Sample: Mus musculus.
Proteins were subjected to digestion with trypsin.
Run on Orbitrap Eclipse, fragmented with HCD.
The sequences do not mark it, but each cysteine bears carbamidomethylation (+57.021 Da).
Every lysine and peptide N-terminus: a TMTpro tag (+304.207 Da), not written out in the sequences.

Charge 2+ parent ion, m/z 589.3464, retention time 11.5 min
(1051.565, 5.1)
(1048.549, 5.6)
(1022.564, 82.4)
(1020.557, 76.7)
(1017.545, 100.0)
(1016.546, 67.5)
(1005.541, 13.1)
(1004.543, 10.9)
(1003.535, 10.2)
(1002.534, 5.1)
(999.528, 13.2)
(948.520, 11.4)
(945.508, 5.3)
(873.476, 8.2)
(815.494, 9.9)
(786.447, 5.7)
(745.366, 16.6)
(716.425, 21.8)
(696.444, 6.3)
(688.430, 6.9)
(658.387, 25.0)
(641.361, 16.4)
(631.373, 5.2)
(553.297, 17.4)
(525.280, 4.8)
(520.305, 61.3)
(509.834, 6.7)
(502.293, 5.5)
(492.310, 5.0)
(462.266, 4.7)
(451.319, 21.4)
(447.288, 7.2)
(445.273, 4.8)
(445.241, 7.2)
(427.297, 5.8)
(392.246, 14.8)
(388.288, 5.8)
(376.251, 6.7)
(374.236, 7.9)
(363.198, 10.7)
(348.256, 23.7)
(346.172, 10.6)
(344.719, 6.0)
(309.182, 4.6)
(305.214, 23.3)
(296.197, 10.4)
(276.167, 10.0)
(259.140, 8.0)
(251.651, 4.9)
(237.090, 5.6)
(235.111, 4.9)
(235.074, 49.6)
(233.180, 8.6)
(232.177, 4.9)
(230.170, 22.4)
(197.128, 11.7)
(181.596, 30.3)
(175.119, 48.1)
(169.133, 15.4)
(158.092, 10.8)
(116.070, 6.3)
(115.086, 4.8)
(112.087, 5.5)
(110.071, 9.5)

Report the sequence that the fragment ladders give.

A neutral mass of 1176.678 Da follows from the precursor at m/z 589.3464 with charge 2+.

y series, C-terminal residue first, counted from water plus a proton (19.018):
y1 175.119: +156.101 = R
y2 276.167: +101.048 = T
y3 363.198: +87.031 = S
y4 462.266: +99.068 = V
y6 658.387: +196.121 = a mass that would fit P + V
y7 786.447: +128.060 = Q
Last y ion to whole peptide (MH+): 391.24 = S with the terminal +304.21

b series, N-terminal end first, starting from the mass of a proton (1.007):
b1 392.246: +391.239 = S with the terminal +304.21
b2 520.305: +128.059 = Q
b4 716.425: +196.120 = a mass that would fit P + V
b5 815.494: +99.069 = V
How far from the last b ion to MH+ minus water? 344.18 = residues left unassigned

Reading, N- to C-terminus: SQ[196.120 Da]VSTR (unresolved stretches are given as masses).

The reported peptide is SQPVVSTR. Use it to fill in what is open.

196.120 Da is PV, whose residues add up to 196.121.
Whole peptide: calculated 1176.679 Da, measured 1176.678.

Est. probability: 0.99
Ion assignments:
112.087 imm. R-NH3
158.092 y1-NH3
175.119 y1
259.140 y2-NH3
276.167 y2
296.197 PVV internal
305.214 cleaved tag
346.172 y3-NH3
363.198 y3
392.246 b1
445.241 y4-NH3
462.266 y4
492.310 a2
502.293 b2-H2O
520.305 b2
641.361 y6-NH3
658.387 y6
688.430 a4
716.425 b4
786.447 y7
815.494 b5